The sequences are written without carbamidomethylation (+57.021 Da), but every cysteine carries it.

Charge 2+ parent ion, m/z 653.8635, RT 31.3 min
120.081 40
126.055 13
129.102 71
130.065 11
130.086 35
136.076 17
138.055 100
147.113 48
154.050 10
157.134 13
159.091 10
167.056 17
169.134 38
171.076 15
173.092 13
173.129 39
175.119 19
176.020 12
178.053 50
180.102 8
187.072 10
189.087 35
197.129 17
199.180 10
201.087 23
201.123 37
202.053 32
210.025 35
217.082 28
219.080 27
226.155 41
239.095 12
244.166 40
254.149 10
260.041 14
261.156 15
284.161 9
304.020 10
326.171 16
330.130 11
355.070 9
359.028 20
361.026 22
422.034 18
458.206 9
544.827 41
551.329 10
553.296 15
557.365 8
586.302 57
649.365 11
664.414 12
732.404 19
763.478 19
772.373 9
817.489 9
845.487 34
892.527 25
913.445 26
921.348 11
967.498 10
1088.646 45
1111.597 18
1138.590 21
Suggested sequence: AM[Oxidation]PVEVLGHLPK (firm)
PTMs: oxidation on M2 | Elemental formula: C59H99N15O16S | Monoisotopic mass: 1305.7115 Da | Precursor mass error: +0.7 ppm | Explained intensity: 29% | Cleavages seen: 7 of 11 | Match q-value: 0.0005 | Protein match: KH domain-containing protein 3 (KHDC3L, Q587J8) | Residues: 18-29 | Neutral mass: 1305.712 Da | Order not shown by the fragments: A1-M2, P3-V4, G8-L10
Identified fragments:
129.10 y1-18
130.09 y1-17
147.11 y1
219.08 b2
226.16 y2-18
244.17 y2
326.17 internal PVE
544.83 y10(2+)
551.33 y5
664.41 y6
763.48 y7
892.53 y8
1088.65 y10

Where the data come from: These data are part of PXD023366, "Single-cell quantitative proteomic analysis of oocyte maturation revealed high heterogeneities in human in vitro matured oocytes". Origin (species): Homo sapiens. Conditions of this sample: material: oocyte (single cell); time: metaphase II; treatment: in vivo maturation. Digest: trypsin. Instrument: Q Exactive HF; fragmentation: HCD.